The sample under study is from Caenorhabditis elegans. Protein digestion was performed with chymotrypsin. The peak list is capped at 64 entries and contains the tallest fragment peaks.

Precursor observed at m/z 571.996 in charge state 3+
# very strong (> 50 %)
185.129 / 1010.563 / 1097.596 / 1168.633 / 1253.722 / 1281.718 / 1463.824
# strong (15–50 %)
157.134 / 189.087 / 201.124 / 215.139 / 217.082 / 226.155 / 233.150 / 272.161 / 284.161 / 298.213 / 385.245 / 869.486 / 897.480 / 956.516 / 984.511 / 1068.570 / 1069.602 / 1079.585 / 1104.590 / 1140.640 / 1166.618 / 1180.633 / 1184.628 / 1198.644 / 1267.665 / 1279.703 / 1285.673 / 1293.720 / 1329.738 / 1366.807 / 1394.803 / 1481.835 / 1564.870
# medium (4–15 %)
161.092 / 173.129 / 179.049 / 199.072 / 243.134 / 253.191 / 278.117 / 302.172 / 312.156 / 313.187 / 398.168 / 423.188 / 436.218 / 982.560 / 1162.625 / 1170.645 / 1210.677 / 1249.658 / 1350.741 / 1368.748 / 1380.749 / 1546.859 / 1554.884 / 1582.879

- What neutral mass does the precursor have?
  Using (m/z − 1.00728) × 3, the mass is 1712.966 Da.

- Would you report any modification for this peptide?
  No.

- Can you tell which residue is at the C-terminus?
  Leucine or isoleucine, written L/I.

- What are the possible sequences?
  {"IAISPKSADREIISTL": "99%"}

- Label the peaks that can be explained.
  y2 = 233.150, y10 = 1104.590, y12 = 1329.738, b2 = 185.129, b3 = 298.213, b4 = 385.245, b11 = 1168.633, b12 = 1281.718, b13 = 1394.803, b14 = 1481.835, b15 = 1582.879, y2-H2O = 215.139, y3-H2O = 302.172, b14-H2O = 1463.824, b15-H2O = 1564.870, a2 = 157.134, a11 = 1140.640, a12 = 1253.722, a13 = 1366.807, a15 = 1554.884, internal AIS = 272.161, internal SPK = 313.187

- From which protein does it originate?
  Hydroxyacid-oxoacid transhydrogenase, mitochondrial (hphd-1, Q9U2M4), residues 442 to 457.

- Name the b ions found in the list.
  b2, b3, b4, b11, b12, b13, b14 and b15.

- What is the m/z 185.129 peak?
  m/z 185.129 corresponds to b2, i.e. the first 2 residues (IA), charge 1+.

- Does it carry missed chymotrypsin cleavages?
  Zero.